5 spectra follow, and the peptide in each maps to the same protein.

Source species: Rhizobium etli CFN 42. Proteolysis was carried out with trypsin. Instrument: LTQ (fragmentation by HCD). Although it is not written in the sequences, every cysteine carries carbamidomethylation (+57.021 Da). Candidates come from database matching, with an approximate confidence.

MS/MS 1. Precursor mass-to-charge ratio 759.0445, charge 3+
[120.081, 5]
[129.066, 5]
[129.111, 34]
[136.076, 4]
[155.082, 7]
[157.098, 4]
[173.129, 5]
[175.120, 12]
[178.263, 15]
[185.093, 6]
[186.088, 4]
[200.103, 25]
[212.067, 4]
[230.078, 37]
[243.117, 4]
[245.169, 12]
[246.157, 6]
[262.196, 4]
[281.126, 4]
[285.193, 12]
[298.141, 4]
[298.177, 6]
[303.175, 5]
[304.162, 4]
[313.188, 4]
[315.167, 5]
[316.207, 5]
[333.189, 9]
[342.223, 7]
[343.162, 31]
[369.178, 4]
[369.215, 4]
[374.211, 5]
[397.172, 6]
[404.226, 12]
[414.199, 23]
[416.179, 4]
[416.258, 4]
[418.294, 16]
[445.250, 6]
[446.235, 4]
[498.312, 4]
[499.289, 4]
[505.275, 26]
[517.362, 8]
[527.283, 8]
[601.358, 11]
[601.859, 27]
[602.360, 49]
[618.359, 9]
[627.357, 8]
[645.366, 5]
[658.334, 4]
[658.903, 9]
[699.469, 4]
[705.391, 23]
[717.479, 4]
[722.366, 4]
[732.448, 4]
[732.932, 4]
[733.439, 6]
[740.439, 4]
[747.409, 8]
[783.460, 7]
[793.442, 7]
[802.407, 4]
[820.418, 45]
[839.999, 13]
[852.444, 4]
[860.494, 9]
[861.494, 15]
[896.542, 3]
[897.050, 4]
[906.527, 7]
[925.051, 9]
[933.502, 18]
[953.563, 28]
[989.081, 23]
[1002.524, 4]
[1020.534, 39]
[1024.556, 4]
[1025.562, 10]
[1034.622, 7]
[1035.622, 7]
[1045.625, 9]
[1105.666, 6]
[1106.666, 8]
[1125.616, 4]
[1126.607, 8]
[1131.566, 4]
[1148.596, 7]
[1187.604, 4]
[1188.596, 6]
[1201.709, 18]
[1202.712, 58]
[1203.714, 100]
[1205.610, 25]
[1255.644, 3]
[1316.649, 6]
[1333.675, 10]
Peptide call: DNLALTDAQQGQSLDSLTASAR (almost certain)
Annotation:
820.42	y8
1020.53	y10
230.08	b2
343.16	b3
505.28	y5
1205.61	y12
705.39	y7
414.20	b4
933.50	y9
404.23	y4
175.12	y1
1333.68	y13
333.19	y3
618.36	y6
527.28	b5
1148.60	y11
246.16	y2
397.17	b4-NH3
1316.65	y13-NH3
1188.60	y12-NH3
315.17	a3
499.29	a5
722.37	y14-H2O 2+
802.41	y8-H2O
212.07	b2-H2O
1187.60	y12-H2O
1131.57	y11-NH3
658.33	y13-H2O 2+
416.18	internal TDAQ
1002.52	y10-H2O

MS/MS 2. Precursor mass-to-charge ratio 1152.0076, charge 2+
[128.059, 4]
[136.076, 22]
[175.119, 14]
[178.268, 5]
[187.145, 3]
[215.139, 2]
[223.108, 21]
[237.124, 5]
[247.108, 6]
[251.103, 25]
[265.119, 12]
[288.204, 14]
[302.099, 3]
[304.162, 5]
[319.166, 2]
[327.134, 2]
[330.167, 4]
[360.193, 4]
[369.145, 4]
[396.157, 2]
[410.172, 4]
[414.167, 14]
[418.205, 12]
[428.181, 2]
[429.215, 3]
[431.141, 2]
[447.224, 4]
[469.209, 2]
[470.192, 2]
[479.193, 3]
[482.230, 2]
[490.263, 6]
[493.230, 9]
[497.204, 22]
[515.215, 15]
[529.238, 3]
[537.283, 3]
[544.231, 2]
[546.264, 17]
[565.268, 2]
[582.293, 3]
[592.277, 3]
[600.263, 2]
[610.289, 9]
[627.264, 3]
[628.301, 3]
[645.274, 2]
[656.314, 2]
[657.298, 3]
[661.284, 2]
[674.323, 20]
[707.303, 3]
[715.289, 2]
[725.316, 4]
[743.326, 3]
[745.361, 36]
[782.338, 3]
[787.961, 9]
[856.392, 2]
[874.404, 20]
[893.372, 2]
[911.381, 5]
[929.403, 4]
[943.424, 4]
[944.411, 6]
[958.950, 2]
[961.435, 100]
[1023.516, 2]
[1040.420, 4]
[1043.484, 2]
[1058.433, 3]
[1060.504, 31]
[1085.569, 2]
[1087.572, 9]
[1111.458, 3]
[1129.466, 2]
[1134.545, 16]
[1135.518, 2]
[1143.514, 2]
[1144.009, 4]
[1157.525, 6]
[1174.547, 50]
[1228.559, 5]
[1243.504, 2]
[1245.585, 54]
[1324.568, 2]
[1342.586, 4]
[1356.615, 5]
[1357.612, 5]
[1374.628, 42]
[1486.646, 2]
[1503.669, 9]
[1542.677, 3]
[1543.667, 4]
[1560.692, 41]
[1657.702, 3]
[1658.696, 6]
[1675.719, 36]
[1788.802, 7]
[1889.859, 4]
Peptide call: SYYTLDGEEANVSEAQQNER (almost certain)
Annotation:
961.44	y8
1245.59	y11
1174.55	y10
1374.63	y12
1560.69	y14
1675.72	y15
745.36	y6
1060.50	y9
251.10	b2
497.20	b4-H2O
136.08	immonium Y
223.11	a2
674.32	y5
874.40	y7
546.26	y4
515.22	b4
414.17	b3
175.12	y1
418.21	y3
265.12	internal YT
1503.67	y13
493.23	internal YTLD
610.29	b5-H2O
1788.80	y16
247.11	internal YT-H2O
1157.53	y10-NH3
1658.70	y15-NH3
944.41	y8-NH3
304.16	y2
1228.56	y11-NH3
1357.61	y12-NH3
911.38	b8-H2O
237.12	internal YT-CO
1356.62	y12-H2O
1543.67	y14-NH3
1342.59	b12
943.42	y8-H2O
410.17	internal YYT-H2O
725.32	b6-H2O
330.17	internal TLD
1040.42	b9-H2O
1889.86	y17
657.30	y5-NH3
743.33	b6
1657.70	y15-H2O
628.30	b5
1058.43	b9
782.34	b7-H2O
1542.68	y14-H2O
302.10	internal DGE
187.15	internal TL-CO
529.24	y4-NH3
1111.46	b10-H2O
215.14	internal TL
431.14	internal DGEE
1043.48	y9-NH3
396.16	b3-H2O
856.39	y7-H2O
1324.57	b12-H2O
428.18	internal YYT
1129.47	b10
327.13	internal YY
1486.65	y13-NH3
656.31	y5-H2O
1243.50	b11

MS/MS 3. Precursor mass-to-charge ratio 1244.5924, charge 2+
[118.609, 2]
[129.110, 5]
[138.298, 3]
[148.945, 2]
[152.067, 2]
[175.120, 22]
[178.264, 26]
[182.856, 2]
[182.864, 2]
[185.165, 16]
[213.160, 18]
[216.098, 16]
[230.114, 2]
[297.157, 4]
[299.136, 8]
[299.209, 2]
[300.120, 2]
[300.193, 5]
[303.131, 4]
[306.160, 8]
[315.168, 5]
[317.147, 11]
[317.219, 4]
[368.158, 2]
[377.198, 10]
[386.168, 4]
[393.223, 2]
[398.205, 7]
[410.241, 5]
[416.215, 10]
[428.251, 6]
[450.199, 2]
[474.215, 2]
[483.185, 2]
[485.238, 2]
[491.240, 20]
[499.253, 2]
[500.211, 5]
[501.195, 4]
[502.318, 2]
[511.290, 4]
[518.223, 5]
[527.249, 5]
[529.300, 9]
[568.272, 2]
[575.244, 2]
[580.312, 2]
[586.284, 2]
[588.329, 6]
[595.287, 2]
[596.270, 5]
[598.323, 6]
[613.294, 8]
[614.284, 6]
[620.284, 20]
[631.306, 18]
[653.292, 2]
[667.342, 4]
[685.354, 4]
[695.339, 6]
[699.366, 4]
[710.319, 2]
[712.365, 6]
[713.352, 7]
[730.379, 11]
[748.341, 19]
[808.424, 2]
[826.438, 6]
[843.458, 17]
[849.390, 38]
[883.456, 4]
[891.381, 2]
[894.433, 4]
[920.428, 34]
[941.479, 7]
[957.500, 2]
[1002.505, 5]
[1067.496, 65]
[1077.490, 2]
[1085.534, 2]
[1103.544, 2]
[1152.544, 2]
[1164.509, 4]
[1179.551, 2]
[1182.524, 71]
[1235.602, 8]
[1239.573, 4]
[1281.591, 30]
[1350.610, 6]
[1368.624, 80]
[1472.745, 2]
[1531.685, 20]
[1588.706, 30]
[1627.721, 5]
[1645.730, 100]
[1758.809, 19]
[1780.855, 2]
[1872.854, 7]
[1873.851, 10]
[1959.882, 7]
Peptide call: IVSQTSNLGGYSVDFATQENAMR (almost certain)
Annotation:
1645.73	y15
1368.62	y12
1182.52	y10
1067.50	y9
849.39	y7
920.43	y8
1281.59	y11
1588.71	y14
175.12	y1
620.28	y5
491.24	y4
1531.69	y13
748.34	y6
1758.81	y16
213.16	b2
843.46	b8
216.10	internal SQ
185.17	a2
317.15	internal SQT
730.38	b7
416.22	internal VSQT
1873.85	y17 isotope
377.20	y3
529.30	b5
306.16	y2
299.14	internal SQT-H2O
1872.85	y17
713.35	b7-NH3
1959.88	y18
428.25	b4
712.37	b7-H2O
1350.61	y12-H2O
826.44	b8-NH3
598.32	b6-H2O
1627.72	y15-H2O
300.19	b3
410.24	b4-H2O
315.17	internal VSQ
883.46	b9-NH3
303.13	internal TSN
297.16	internal VSQ-H2O
1164.51	y10-H2O
511.29	b5-H2O
474.22	y4-NH3
957.50	b10
230.11	internal QT
1103.54	b11-NH3

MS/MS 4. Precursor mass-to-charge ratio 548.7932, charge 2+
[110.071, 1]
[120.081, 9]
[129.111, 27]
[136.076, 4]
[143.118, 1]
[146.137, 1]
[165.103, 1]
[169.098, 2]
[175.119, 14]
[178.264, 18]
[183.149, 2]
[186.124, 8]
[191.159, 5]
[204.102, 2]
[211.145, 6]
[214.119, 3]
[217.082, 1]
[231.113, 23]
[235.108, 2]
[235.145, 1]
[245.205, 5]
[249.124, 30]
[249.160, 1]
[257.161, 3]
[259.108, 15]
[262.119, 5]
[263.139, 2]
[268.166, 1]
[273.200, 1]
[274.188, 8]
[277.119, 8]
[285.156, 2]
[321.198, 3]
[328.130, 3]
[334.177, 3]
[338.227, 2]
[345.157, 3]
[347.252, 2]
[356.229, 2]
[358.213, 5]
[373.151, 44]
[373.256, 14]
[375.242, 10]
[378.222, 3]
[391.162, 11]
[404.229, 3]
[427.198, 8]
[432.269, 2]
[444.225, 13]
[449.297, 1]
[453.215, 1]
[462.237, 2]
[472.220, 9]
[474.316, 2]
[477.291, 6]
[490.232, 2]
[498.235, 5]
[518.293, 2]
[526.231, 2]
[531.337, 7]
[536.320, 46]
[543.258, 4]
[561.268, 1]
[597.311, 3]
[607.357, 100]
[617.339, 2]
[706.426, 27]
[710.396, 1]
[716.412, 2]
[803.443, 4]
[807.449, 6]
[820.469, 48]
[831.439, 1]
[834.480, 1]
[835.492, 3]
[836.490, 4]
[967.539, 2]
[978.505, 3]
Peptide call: EFNVAYVVR (almost certain)
Annotation:
607.36	y5
820.47	y7
536.32	y4
373.15	b3-H2O
249.12	a2
706.43	y6
259.11	b2-H2O
175.12	y1
373.26	y3
391.16	b3
120.08	immonium F
472.22	b4-H2O
274.19	y2
277.12	b2
186.12	internal NV-CO
262.12	internal FN
543.26	b5-H2O
136.08	immonium Y
803.44	y7-NH3
214.12	internal NV
257.16	y2-NH3
334.18	internal VAY
235.11	internal AY
263.14	internal YV
490.23	b4
462.24	a4
356.23	y3-NH3
285.16	internal NVA
967.54	y8
235.15	internal YV-CO
561.27	b5

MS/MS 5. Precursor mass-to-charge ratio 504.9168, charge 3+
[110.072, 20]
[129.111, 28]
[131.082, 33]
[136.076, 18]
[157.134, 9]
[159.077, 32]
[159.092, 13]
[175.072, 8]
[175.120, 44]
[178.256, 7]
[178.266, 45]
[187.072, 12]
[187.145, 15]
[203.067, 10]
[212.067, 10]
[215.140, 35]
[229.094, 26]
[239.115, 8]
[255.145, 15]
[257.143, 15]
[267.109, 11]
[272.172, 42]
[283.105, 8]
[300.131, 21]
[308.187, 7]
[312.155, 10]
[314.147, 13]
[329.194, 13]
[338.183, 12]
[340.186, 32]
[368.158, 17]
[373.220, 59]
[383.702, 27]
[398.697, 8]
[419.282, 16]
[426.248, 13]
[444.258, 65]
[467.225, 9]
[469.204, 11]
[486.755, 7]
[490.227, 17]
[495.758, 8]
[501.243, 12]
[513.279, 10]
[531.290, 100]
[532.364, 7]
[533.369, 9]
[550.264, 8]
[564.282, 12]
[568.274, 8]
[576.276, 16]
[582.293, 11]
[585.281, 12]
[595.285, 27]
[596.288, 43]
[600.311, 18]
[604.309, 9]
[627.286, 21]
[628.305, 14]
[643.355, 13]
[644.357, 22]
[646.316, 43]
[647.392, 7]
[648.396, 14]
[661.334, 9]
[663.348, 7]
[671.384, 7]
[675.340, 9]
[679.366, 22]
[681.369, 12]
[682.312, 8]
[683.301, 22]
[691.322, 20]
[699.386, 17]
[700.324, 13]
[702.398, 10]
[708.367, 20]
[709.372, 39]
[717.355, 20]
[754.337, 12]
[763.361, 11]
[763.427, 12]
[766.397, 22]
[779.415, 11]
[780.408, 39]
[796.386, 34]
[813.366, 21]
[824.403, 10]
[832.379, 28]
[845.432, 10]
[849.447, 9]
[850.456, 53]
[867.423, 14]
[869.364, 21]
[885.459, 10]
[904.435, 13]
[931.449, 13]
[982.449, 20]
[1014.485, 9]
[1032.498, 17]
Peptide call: ITEHTVDADSATPR (almost certain)
Annotation:
531.29	y5
444.26	y4
373.22	y3
175.12	y1
646.32	y6
272.17	y2
215.14	b2
796.39	b7
131.08	internal SA-CO
159.08	internal SA
832.38	y8
982.45	b9
110.07	immonium H
691.32	y13-H2O 2+
717.36	y7
368.16	internal TEH
1032.50	y10
576.28	y11-H2O 2+
187.15	a2
257.14	y5-H2O 2+
255.15	y2-NH3
867.42	b8
628.31	y6-H2O
700.32	y13 2+
931.45	y9
426.25	y4-H2O
585.28	y11 2+
187.07	internal DA
564.28	b5-H2O
582.29	b5
267.11	internal EH
469.20	internal TEHT
203.07	internal DS
513.28	y5-H2O
1014.49	y10-H2O
239.12	internal HT
175.07	internal DS-CO
398.70	b7 2+
663.35	b6-H2O
Probable second peptide in the scan: NNAIQEYR (2+), giving b2 229.09, b3 300.13, y2 338.18, y3 467.23, y4 595.29, y5 708.37

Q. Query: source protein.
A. Hypothetical conserved protein (RHE_PE00010, Q2K005).